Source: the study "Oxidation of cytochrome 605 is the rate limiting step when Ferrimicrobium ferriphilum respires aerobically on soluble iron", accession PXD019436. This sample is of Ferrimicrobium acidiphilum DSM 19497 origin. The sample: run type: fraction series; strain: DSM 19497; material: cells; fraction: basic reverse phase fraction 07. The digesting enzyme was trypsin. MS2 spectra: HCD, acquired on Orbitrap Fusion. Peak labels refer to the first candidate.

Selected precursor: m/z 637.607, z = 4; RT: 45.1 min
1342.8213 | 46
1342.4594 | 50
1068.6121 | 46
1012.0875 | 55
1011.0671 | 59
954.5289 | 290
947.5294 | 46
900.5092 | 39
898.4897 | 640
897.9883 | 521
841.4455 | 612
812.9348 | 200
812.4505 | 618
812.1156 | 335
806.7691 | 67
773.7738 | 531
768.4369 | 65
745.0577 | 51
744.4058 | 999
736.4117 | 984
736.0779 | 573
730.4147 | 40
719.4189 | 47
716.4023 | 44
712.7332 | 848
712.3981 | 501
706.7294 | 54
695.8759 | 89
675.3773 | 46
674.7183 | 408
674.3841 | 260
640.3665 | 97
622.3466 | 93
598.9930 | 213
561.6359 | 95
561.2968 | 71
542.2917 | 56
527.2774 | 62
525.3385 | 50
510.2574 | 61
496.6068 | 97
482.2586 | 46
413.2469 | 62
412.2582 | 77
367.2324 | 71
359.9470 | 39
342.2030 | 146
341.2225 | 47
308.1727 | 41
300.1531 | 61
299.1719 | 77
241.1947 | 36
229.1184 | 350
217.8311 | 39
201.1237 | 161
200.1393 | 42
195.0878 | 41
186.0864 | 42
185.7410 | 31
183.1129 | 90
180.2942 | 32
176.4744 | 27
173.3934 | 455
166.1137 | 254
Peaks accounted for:
m/z 744.4058: y14(2+)
m/z 736.4117: y21(3+) M+1
m/z 712.7332: y20(3+) M+1
m/z 898.4897: y17(2+) M+1
m/z 812.4505: y23(3+) M+1
m/z 841.4455: y16(2+)
m/z 736.0779: y21(3+)
m/z 773.7738: y22(3+)
m/z 897.9883: y17(2+)
m/z 712.3981: y20(3+)
m/z 674.7183: y19(3+) M+1
m/z 229.1184: b2
m/z 812.1156: y23(3+)
m/z 954.5289: y18(2+)
m/z 674.3841: y19(3+)
m/z 166.1137: y2(2+)
m/z 598.9930: y17(3+)
m/z 812.9348: y15(2+)
m/z 201.1237: a2
m/z 342.2030: b3
m/z 496.6068: y14(3+)
m/z 640.3665: b6
m/z 561.6359: y16(3+) M+1
m/z 622.3466: y12(2+)
m/z 695.8759: y13(2+)
m/z 299.1719: LAN internal
m/z 412.2582: LANL internal
m/z 561.2968: y16(3+)
m/z 527.2774: b5
m/z 510.2574: b5-NH3
m/z 1011.0671: y19(2+)
m/z 542.2917: y15(3+)
m/z 341.2225: NLL internal
m/z 186.0864: AN internal
m/z 195.0878: GH internal
m/z 308.1727: LGH internal
First choice: LDLANLLLGHPFGLEGVVVSGDRR
Posterior probability: 99%
Molecular formula: C114H187N33O33; Bonds covered: 13 of 23; Neutral mass: 2546.399 Da; Order taken from the database: G13-D22